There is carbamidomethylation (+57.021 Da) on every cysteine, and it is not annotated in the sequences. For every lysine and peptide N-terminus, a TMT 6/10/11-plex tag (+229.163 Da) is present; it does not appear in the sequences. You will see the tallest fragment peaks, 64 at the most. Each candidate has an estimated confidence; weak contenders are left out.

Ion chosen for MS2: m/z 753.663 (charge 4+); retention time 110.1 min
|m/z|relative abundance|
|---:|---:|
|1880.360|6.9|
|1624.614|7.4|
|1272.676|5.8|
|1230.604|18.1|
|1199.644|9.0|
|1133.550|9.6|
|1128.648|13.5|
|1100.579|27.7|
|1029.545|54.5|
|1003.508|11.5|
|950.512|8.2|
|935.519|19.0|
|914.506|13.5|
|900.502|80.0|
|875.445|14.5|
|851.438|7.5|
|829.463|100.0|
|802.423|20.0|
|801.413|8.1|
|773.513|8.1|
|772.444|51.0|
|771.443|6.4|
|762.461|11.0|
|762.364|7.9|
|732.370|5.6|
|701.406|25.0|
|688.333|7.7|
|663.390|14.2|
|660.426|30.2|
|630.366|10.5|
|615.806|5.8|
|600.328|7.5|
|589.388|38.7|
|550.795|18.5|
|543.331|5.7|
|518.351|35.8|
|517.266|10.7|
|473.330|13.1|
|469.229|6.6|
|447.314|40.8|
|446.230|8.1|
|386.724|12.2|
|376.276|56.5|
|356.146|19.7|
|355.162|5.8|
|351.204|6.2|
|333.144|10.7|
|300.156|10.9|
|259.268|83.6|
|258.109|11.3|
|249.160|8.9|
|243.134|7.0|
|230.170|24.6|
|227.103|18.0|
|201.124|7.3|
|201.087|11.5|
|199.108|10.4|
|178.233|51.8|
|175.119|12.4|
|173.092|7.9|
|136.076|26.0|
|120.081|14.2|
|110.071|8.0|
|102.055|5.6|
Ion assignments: 376.276 (y_1) | 447.314 (y_2) | 518.351 (y_3) | 589.388 (y_4) | 660.426 (y_5) | 773.513 (y_6) | 1128.648 (y_9) | 630.366 (b_4) | 701.406 (b_5) | 772.444 (b_6) | 829.463 (b_7) | 900.502 (b_8) | 1029.545 (b_9) | 1100.579 (b_10) | 1199.644 (b_11) | 473.330 (a_3) | 173.092 (EA-CO internal) | 199.108 (PE-CO internal) | 201.087 (EA internal) | 201.124 (SL internal) | 227.103 (PE internal) | 243.134 (LE internal) | 258.109 (GAE internal) | 300.156 (EAV internal) | 356.146 (PEE internal) | 469.229 (PEEI internal) | 102.055 (immonium E) | 230.170 (intact tag)
Possible identities:
1) ASLEAAGAEAVLANLEGSPEEIAAAAK (high)
Monoisotopic mass: 3010.6228 Da
Intensity explained: 60%
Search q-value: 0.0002
Source protein: Uncharacterized sugar epimerase YhfK (yhfK, O07609)
Observed mass: 3010.623 Da
Stretches of unproven order: A1-E4, L12-S18, P19-E21

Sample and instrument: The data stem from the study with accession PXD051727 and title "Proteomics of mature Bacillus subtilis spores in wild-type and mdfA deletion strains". Biological source: Bacillus subtilis PY79. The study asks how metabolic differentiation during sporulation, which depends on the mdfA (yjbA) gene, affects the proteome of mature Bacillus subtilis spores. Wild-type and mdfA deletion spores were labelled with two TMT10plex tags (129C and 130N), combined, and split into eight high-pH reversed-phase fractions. The digest was prepared with trypsin. Measurements were performed with Orbitrap Fusion as the instrument.